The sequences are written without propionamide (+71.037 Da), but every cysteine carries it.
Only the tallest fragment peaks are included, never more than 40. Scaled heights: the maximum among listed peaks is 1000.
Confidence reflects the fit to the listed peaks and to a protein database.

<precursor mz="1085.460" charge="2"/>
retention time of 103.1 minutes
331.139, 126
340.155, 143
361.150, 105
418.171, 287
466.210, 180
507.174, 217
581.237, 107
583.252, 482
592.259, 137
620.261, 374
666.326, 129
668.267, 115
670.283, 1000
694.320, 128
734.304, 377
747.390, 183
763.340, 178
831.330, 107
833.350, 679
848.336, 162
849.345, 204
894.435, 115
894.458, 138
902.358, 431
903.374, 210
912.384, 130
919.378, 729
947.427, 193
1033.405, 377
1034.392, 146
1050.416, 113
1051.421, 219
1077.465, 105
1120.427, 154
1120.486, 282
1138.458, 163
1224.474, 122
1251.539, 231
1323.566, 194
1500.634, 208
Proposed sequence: EDDFLNNAMSSLYSGWSSF [0.98]
Modifications: none; Formula: C96H132N22O34S; Theoretical neutral mass: 2168.8997 Da; Explained intensity: 71%; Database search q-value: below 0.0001; Taxon: Homo sapiens; Peptide ends: one end was not made by the enzyme; Stretches of unproven order: E1-F4, G15-W16, S17-F19
What each peak is: y(3)+ at 340.155, y(5)+ at 583.252, y(6)+ at 670.283, y(7)+ at 833.350, y(10)+ at 1120.486, y(11)+ at 1251.539, b(4)+ at 507.174, b(5)+ at 620.261, b(6)+ at 734.304, b(7)+ at 848.336, b(8)+ at 919.378, b(9)+ at 1050.416, b(11)+ at 1224.474, b(13)+ at 1500.634, b(7)-NH3+ at 831.330, b(8)-NH3+ at 902.358, b(9)-NH3+ at 1033.405, b(10)-NH3+ at 1120.427, a(5)+ at 592.259, int. SGW at 331.139, int. WSS at 361.150, int. SGWS at 418.171

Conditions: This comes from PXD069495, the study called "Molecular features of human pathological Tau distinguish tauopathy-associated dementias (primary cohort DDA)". The sample derives from Homo sapiens. Recorded for this sample: material: cerebral cortex; clinical group: chronic traumatic encephalopathy; extract: sarkosyl-insoluble fraction. Digested with trypsin. Tandem mass spectra were obtained on timsTOF Pro.